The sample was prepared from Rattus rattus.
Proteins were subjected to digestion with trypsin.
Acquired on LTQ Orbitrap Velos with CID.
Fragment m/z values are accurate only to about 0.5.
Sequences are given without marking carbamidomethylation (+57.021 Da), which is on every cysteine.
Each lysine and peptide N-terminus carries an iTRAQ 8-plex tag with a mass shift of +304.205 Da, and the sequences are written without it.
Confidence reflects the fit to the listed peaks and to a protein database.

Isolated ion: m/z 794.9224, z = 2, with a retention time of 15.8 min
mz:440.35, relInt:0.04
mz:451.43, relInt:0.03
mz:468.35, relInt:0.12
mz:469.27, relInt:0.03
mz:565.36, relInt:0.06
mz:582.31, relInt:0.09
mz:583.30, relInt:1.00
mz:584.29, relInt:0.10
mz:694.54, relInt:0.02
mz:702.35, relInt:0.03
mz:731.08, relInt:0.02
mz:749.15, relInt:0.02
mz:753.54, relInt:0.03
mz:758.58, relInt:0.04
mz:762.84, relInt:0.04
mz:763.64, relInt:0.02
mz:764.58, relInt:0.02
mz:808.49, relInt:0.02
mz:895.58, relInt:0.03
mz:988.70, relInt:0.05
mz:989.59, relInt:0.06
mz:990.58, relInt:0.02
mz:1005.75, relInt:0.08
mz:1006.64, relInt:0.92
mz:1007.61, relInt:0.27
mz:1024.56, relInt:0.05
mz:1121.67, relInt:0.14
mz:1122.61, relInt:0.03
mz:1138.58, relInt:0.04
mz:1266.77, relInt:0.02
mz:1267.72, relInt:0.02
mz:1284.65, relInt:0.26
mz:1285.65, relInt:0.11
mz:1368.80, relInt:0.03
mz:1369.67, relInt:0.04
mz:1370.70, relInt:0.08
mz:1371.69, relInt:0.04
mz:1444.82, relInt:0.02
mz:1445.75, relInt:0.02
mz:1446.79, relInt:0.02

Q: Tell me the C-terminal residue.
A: Lysine (K).

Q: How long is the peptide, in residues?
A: Length: 8 residues.

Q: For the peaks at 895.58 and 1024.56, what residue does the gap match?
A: The distance between the peaks is 128.98, which fits the residue mass of glutamate (E), 129.04.

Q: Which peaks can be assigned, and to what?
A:
y1 451.43
y3 694.54
y4 808.49
y6 1006.64
y7 1121.67
b1 468.35
b2 583.30
b5 895.58
b6 1024.56
b7 1138.58
y6-H2O 988.70
y6-NH3 989.59
a1 440.35
a4 753.54
b1 isotope 469.27
b2 isotope 584.29
y6-NH3 isotope 990.58
y6 isotope 1007.61
y7 isotope 1122.61

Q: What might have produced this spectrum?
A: YDPTNENK
Confidence in the match: confident
Alternative assignments: none close

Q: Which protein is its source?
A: Neuroendocrine convertase 1 (Pcsk1, P28840, Rattus norvegicus), residues 200 to 207.

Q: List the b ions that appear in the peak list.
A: b1, b2, b5, b6 and b7.